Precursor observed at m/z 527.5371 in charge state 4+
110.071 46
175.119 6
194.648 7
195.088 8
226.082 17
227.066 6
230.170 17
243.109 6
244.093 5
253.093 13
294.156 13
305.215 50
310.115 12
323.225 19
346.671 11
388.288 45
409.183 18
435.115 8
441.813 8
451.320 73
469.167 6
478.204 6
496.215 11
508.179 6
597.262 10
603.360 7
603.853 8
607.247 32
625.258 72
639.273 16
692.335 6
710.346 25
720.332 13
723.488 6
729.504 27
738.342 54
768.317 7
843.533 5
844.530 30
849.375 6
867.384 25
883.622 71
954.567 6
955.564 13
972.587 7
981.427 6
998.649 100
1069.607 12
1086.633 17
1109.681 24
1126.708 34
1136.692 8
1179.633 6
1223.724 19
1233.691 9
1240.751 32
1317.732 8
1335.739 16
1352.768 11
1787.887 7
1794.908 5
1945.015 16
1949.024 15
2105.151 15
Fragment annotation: {"y1 +K(tmtpro)": 451.320, "y2 +K(tmtpro)": 883.622, "y3 +D": 998.649, "y4 +Q": 1126.708, "y5 +N": 1240.751, "b3 +VGH": 294.156, "b4 +D": 409.183, "b5 +S": 496.215, "b6 +E": 625.258, "b7 +L": 738.342, "b8 +E": 867.384, "b9 +N": 981.427, "y4-NH3": 1109.681, "y5-NH3": 1223.724, "y6-NH3": 1352.768, "b5-H2O": 478.204, "b6-H2O": 607.247, "b7-H2O": 720.332, "b8-H2O": 849.375, "a6": 597.262, "a7": 710.346, "internal-GH": 195.088, "internal-EN-H2O": 226.082, "internal-NQ": 243.109, "internal-EN": 244.093, "internal-HD": 253.093, "internal-GHD": 310.115, "internal-HDSE": 469.167, "imm(H)": 110.071, "tag ion": 305.215}
Peptide: VGHDSELENQDK(tmtpro)K(tmtpro)
Match confidence: high, 99%
Calculated monoisotopic mass: 2106.1202 Da
Error: -0.4 ppm
Intensity explained: 67%
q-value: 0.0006
Residues the ladder does not order: V1-H3

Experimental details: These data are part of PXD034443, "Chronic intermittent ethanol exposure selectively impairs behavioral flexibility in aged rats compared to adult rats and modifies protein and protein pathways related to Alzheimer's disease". The sample is from Rattus norvegicus. The sample: material: hippocampus; time: young adult (8 weeks old at start); tmt mix: ethanol gavage and water gavage rats; fraction: 12. Digestion was done with trypsin. What were the spectra measured on? Q Exactive HF.